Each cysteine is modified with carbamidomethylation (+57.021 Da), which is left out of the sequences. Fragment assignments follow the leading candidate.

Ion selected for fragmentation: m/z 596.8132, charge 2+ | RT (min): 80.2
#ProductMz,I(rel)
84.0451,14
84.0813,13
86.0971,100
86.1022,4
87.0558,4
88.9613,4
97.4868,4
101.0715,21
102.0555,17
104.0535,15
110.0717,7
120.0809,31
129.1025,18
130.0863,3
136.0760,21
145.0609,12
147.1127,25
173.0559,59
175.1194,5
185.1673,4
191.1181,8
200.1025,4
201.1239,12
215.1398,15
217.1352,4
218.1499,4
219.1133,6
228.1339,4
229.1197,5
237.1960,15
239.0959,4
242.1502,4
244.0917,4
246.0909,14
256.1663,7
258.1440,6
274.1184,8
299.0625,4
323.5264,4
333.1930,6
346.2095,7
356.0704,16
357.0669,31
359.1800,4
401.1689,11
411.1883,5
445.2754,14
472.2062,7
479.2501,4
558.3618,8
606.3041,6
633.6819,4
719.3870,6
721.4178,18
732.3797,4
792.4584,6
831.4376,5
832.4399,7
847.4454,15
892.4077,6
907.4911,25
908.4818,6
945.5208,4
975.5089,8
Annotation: immonium E-H2O = 84.05; immonium K-NH3 = 84.08; immonium L/I = 86.10; immonium Q = 101.07; immonium E = 102.06; y1-H2O = 129.10; y1-NH3 = 130.09; immonium Y = 136.08; a1 = 145.06; y1 = 147.11; b1 = 173.06; internal-QA = 200.10; y2-NH3 = 201.12; y2 = 218.15; internal-VQ = 228.13; internal-ID = 229.12; a2 = 258.14; y3 = 346.21; b3 = 401.17; y4 = 445.28; b4 = 472.21; y5 = 558.36; y6 = 721.42; y7 = 792.46; y8 = 907.49
Shortlist: {"(carb)-EIDAYIVQAK": "99%"}
Modifications: carbamylation on the N-terminus | Error: -1.4 ppm | Cleavages seen: 9 of 9 | Order taken from the database: none

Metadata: Organism of origin: Homo sapiens. Proteins were digested with trypsin. Precursors were fragmented using HCD.